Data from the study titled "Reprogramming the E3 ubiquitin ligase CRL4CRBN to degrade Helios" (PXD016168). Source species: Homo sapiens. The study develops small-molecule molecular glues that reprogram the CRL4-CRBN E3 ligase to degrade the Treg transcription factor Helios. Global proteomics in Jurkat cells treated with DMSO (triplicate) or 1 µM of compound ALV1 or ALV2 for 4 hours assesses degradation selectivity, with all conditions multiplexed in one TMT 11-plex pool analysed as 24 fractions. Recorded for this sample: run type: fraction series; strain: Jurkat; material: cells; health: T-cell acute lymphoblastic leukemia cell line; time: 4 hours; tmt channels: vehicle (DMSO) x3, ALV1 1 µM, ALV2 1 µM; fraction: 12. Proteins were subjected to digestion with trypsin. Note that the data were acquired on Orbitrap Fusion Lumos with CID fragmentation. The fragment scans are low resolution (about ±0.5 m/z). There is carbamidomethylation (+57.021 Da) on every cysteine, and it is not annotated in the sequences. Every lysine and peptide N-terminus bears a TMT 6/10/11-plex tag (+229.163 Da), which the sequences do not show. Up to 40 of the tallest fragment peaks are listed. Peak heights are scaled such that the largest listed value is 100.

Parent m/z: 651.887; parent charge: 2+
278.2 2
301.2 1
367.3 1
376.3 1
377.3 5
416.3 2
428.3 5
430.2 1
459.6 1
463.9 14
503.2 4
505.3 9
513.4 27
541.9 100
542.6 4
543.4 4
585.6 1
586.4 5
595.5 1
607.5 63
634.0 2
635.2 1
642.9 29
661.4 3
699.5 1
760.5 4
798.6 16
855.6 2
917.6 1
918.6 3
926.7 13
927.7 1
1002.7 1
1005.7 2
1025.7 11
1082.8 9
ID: ITVVGVGAVGMA
Match confidence: 99%
Other candidates: -
Elemental formula: C55[13C]4H104N13[15N]O16S
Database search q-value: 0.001
Taxon: Homo sapiens
Peptide ends: one end was not made by the enzyme
Ion assignments:
prec-H2O^2+: 642.9
b6: 798.6
b8: 926.7
b9: 1025.7
b10: 1082.8
y6: 505.3
y4: 377.3
y7-H2O: 586.4
y9: 760.5
b3: 543.4
y8: 661.4
a2: 416.3
y3: 278.2
b7: 855.6
b5: 699.5
b8 isotope: 927.7